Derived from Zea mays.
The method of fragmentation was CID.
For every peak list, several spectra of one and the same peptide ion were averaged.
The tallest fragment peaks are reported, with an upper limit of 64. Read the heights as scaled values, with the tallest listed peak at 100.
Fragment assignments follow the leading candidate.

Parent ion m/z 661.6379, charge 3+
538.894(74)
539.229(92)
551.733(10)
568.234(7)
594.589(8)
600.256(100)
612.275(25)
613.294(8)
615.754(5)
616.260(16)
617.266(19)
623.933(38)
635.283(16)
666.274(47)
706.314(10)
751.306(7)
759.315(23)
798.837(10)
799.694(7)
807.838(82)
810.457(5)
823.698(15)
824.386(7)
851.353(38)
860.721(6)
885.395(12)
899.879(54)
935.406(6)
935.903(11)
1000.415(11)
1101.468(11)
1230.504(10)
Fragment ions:
- y6, 612.275
- y8 +SW, 885.395
- y9 +D, 1000.415
- y10 +T, 1101.468
- y11 +E, 1230.504
- y11++, 615.754
- y12++ +T, 666.274
- y13++ +W, 759.315
- y14++ +P, 807.838
- y15++ +S, 851.353
- y16++ +P, 899.879
- y16+++, 600.256
- y17++ +A, 935.406
- y17+++, 623.933
- y14-H2O++, 798.837
- y17++ isotope, 935.903
Call: IAPSPWTETDSWGHEGGR (0.99)
PTMs: none | Elemental formula: C87H123N25O29 | Explained intensity: 61% | Order not shown by the fragments: S11-W12, G13-R18